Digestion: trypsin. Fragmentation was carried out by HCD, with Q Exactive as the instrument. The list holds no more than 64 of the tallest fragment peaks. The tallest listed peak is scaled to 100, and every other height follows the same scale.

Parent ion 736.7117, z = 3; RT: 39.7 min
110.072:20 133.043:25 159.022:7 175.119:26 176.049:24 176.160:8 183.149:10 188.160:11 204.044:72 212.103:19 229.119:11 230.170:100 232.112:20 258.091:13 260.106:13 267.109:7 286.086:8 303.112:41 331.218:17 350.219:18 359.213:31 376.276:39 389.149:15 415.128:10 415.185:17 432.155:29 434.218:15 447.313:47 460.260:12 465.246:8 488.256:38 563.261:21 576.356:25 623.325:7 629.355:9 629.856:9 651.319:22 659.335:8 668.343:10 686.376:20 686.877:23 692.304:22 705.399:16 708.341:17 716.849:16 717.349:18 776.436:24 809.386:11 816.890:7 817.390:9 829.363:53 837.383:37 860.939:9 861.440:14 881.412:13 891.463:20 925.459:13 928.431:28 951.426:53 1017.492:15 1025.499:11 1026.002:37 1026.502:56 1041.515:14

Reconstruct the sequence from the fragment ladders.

Taking the precursor at m/z 736.7117 with its charge of 3+, we get a neutral mass of 2207.113 Da.

In the y series, reading runs from the C-terminus and begins at water plus a proton (19.018):
y1 376.276: +357.258 = K(+229.16)
y2 447.313: +71.037 = A
y3 576.356: +129.043 = E
y4 705.399: +129.043 = E
y5 776.436: +71.037 = A
y6 891.463: +115.027 = D
Going from the last y ion to the whole peptide (MH+): 1316.66 = residues not identified by this step

For the b series, read from the N-terminus and start from a proton (1.007):
b1 359.213: +358.206 = E with the terminal +229.16
b2 488.256: +129.043 = E
b3 651.319: +163.063 = Y
b4 708.341: +57.022 = G
b5 837.383: +129.042 = E
b6 951.426: +114.043 = N

Across the two ladders, b 951.426 to the complement of y 891.463: 366.24 = residues not identified by this step

The steps fix (tmt)-EEYGEN(366.24 Da)DAEEAK(tmt), where a mass stands for residues that they leave open.

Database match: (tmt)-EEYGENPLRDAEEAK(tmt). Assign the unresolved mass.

PLR accounts for the 366.24 gap (calc. 366.238).
Calculated mass 2207.111 Da; observed 2207.113 Da.

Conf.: secure
Matched peaks: intact tag 230.170 | b6 951.426 | y2 447.313 | y1 376.276 | b2 488.256 | b5 837.383 | b1 359.213 | y3 576.356 | y5 776.436 | y10^2 M+1 686.877 | b3 651.319 | y10^2 686.376 | y6 891.463 | b10^2 M+1 717.349 | a1 331.218 | b4 708.341 | b10^2 716.849 | y4 705.399 | y13^2 M+1 861.440 | b13^2 881.412 | y14^2 925.459 | a2 460.260 | a5 809.386 | y9^2 M+1 629.856 | y13^2 860.939 | b12^2 M+1 817.390 | y9^2 629.355 | b9^2 659.335 | b12^2 816.890 | a3 623.325